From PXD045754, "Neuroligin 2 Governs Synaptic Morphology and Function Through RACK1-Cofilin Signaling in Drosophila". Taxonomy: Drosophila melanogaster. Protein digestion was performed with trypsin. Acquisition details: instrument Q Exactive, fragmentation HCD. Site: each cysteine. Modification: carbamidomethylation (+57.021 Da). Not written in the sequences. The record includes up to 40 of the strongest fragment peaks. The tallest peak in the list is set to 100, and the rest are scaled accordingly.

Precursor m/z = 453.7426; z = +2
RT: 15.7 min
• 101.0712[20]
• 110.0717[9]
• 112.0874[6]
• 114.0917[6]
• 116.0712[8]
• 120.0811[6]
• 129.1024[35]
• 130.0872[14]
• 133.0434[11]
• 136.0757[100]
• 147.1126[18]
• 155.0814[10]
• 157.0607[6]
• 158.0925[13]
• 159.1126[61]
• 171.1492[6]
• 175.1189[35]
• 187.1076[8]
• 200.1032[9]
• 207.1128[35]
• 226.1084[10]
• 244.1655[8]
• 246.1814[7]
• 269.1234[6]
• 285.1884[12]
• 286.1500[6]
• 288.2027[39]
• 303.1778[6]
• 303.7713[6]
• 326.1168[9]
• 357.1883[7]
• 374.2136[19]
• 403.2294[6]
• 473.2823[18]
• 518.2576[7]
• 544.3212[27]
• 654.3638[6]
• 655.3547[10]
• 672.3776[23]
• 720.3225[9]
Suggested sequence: AYQAVAQR (99%)
Modified residues: none
Calculated mass: 905.4719 Da
Taxon: Drosophila melanogaster
Annotation: 175.1189: y1, 303.1778: y2, 374.2136: y3, 473.2823: y4, 544.3212: y5, 672.3776: y6, 158.0925: y1-17, 286.1500: y2-17, 357.1883: y3-17, 655.3547: y6-17, 207.1128: a2, 200.1032: int. QA, 101.0712: immonium Q, 112.0874: immonium R-17, 136.0757: immonium Y